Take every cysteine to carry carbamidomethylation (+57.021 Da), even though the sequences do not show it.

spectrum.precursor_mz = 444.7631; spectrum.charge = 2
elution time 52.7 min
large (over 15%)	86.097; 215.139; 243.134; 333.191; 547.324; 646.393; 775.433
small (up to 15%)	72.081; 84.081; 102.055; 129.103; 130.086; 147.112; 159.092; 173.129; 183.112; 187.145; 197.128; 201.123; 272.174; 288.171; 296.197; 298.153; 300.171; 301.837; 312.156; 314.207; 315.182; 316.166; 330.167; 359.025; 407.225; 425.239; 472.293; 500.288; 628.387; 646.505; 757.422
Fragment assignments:
147.112	y1 +K
333.191	y2 +W
547.324	y4 +TL
646.393	y5 +V
775.433	y6 +E
243.134	b2 +LE
129.103	y1-18
130.086	y1-17
316.166	y2-17
315.182	y5-17^2+
757.422	y6-18
425.239	b4-18
215.139	a2
314.207	a3
173.129	internal-VT-28
183.112	internal-VT-18
201.123	internal-VT
272.174	internal-LW-28
300.171	internal-LW
312.156	internal-EVT-18
330.167	internal-EVT
500.288	internal-VTLW
72.081	imm(V)
84.081	imm(K-17)
86.097	imm(L/I)
102.055	imm(E)
159.092	imm(W)
Leading candidate: LEVTLWK (0.99)
PTMs: none | Mass error: -0.0 ppm | Explained intensity: 93% | Backbone bonds with an ion: 5 of 6 | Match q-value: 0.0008 | Protein match: Diploid state maintenance protein chpA (SMACR_02818, A0A8S8ZYZ9) | Residues: 286-292 | Observed mass: 887.512 Da

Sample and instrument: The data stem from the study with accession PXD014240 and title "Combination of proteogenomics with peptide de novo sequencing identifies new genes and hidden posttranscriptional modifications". Sample organism: Sordaria macrospora. The sample: strain: R19027 (wild type); genotype: wild type; genome: PRJNA391581; material: mycelium; time: 7 days; medium: BMM liquid medium; method: trypsin digestion, pH 8. Proteins were digested with trypsin.